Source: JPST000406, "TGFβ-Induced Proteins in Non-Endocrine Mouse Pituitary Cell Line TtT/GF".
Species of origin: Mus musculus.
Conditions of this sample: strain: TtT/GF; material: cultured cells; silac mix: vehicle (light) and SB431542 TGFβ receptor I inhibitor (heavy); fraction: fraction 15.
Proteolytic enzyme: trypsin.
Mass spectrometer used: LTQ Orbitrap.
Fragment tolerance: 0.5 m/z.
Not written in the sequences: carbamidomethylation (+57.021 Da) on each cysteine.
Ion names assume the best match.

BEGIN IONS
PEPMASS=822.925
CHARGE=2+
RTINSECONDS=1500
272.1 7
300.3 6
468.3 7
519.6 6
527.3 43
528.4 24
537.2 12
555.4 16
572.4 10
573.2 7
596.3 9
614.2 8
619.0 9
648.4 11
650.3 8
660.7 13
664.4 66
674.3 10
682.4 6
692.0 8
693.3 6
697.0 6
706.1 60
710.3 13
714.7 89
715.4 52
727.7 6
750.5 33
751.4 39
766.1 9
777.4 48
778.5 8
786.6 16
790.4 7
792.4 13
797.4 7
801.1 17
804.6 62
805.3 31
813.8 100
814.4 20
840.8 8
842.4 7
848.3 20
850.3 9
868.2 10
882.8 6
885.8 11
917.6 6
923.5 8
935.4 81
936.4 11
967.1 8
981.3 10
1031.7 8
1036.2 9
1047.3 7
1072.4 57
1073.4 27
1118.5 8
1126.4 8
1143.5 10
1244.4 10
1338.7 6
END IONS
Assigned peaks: 468.3 (y9++); 527.3 (y5); 572.4 (y11++); 664.4 (y6); 682.4 (a7); 693.3 (b7-NH3); 710.3 (b7); 714.7 (y14++); 777.4 (y7); 778.5 (y7 13C); 797.4 (b8); 813.8 (parent-H2O++); 848.3 (y8); 850.3 (b9-H2O); 868.2 (b9); 917.6 (y9-H2O); 935.4 (y9); 936.4 (y9 13C); 981.3 (b10); 1072.4 (y10); 1073.4 (y10 13C); 1118.5 (b11); 1126.4 (y11-NH3); 1143.5 (y11); 1244.4 (y12)
Putative peptide: TDALTAHSAIHGTTSR(+6) (0.99)
Modifications: a heavy SILAC label on R16 | Molecular formula: C61[13C]6H111N23O25 | Calculated monoisotopic mass: 1643.8323 Da | Bond coverage: 9 of 15 | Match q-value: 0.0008 | Protein: SUN domain-containing protein 1 (Sun1, Q9D666) | Location: 195-210 | Protein's organism: Mus musculus | Residues the ladder does not order: T1-D2, A3-L4, G12-R16